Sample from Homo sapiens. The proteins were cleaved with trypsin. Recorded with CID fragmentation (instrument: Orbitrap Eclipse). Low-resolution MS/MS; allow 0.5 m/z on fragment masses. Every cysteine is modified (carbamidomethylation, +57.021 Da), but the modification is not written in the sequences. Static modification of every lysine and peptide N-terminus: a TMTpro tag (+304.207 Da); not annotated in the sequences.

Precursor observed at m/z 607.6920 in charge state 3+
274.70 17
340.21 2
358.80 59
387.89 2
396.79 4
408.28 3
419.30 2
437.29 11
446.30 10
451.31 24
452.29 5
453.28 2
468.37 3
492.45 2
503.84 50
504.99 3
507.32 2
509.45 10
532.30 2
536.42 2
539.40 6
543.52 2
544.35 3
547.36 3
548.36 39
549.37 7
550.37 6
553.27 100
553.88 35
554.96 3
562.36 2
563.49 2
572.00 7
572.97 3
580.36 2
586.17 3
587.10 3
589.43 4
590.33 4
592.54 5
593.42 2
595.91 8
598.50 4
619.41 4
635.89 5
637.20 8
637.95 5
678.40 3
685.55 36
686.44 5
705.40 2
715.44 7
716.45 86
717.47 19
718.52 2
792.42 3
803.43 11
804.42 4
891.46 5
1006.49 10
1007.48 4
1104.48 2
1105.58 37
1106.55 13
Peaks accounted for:
274.70 → y2++
358.80 → y4++
408.28 → y5++
437.29 → b6-H2O++
446.30 → b6++
451.31 → y1
452.29 → y1 isotope
503.84 → b7++
548.36 → y2
549.37 → y2 isotope
553.27 → b8++
619.41 → y3
637.20 → b10++
685.55 → b11++
705.40 → b4
715.44 → y11++
716.45 → y4
717.47 → y4 isotope
792.42 → b5
891.46 → b6
1006.49 → b7
1007.48 → b7 isotope
1105.58 → b8
1106.55 → b8 isotope
Rank 1: SIEASVDVPAPK - almost certain, 99%
Mods: only the fixed ones
Theoretical neutral mass: 1820.0541 Da
Error: +0.1 ppm
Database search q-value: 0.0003
Source protein: Protein AHNAK2 (AHNAK2, Q8IVF2)
Residues: 2006-2017
Organism: Homo sapiens
Order not shown by the fragments: I2-A4